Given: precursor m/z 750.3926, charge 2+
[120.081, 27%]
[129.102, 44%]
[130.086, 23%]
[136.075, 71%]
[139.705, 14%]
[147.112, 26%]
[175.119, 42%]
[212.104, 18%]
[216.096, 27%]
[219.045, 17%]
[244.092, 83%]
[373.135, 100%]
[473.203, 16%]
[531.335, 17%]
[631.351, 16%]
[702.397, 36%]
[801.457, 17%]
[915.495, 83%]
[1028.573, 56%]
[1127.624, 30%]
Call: NEEVINVANIQTR
Posterior probability: 99%
Modifications: none
Molecular formula: C62H106N20O23
Theoretical neutral mass: 1498.7740 Da
Error: -2.2 ppm
Bonds covered: 6 of 12
Source protein: Protein translocase subunit SecD (secD, B4EU15)
Residues: 389-401
Taxon: Proteus mirabilis
Precursor neutral mass: 1498.771 Da
Order not fixed by the main ion series: N1-E2, V4-I5, V7-A8, N9-T12
Fragment matches:
175.12  y1
216.10  a2
244.09  b2
373.14  b3
631.35  y5
801.46  y7
915.50  y8

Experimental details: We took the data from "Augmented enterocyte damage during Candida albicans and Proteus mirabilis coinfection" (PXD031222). The study covers Candida albicans and Proteus mirabilis HI4320. Conditions of this sample: strain: HI4320; medium: KBM cell culture medium; treatment: none (unconditioned medium); time: 5 h. Digested with trypsin. The measurements were made on Q Exactive HF.